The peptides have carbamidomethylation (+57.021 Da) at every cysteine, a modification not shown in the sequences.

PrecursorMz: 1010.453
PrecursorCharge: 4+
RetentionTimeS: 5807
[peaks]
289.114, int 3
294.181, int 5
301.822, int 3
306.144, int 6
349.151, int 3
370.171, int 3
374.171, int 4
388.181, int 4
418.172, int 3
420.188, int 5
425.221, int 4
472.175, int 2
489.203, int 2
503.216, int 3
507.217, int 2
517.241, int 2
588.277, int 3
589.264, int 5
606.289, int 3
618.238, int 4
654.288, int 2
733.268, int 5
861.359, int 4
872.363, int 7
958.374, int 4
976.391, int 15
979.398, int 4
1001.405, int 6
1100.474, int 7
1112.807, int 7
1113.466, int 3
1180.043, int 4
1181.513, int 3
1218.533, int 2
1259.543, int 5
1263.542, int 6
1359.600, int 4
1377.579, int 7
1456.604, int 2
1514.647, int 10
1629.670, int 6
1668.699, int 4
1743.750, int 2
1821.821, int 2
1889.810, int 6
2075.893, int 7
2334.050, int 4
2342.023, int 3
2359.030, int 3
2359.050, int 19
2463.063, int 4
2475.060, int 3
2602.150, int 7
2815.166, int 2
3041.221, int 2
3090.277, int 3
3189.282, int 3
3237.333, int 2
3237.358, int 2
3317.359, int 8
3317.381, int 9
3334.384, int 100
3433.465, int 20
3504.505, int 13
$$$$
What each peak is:
294.181,y2 +FK
425.221,y3 +M
654.288,y5 +ND
872.363,y7 +SM
1001.405,y8 +E
1100.474,y9 +V
1263.542,y10 +Y
1377.579,y11 +N
1514.647,y12 +H
1629.670,y13 +D
1889.810,y15 +FL
2075.893,y16 +W
2359.050,y19 +PSV
1180.043,y19²⁺
2602.150,y21 +KD
3090.277,y25
3237.358,y26 +F
3334.384,y27 +P
3433.465,y28 +V
3504.505,y29 +A
388.181,b4
606.289,b6 +FA
2342.023,y19-NH3
2815.166,y23-NH3
3317.381,y27-NH3
1743.750,y29-H2O²⁺
370.171,b4-H2O
517.241,b5-H2O
588.277,b6-H2O
589.264,b6-NH3
289.114,int SNS
306.144,int SFA
349.151,int NSF
374.171,int PFE
420.188,int NSFA
503.216,int PFEE
618.238,int PFEED
733.268,int PFEEDD
Candidates:
1. VSNSFAVPFEEDDKDPSVWFLDHNYVESMNDMFK [99%]
Formula: C182H256N42O59S2
Calculated mass: 4037.7764 Da
Matched intensity: 76%
Organism: Sordaria macrospora
Precursor neutral mass: 4037.783 Da

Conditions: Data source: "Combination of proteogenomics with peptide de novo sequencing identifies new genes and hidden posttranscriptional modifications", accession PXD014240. Sampled organism(s): Sordaria macrospora. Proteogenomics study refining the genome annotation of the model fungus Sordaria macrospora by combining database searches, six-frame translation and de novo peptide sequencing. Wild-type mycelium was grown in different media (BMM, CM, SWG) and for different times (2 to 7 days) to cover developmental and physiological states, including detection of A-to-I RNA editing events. Sample conditions: strain: R19027 (wild type); genotype: wild type; genome: PRJNA391581; material: mycelium; time: 7 days; medium: BMM liquid medium; method: trypsin digestion, pH 8. The digestion used trypsin.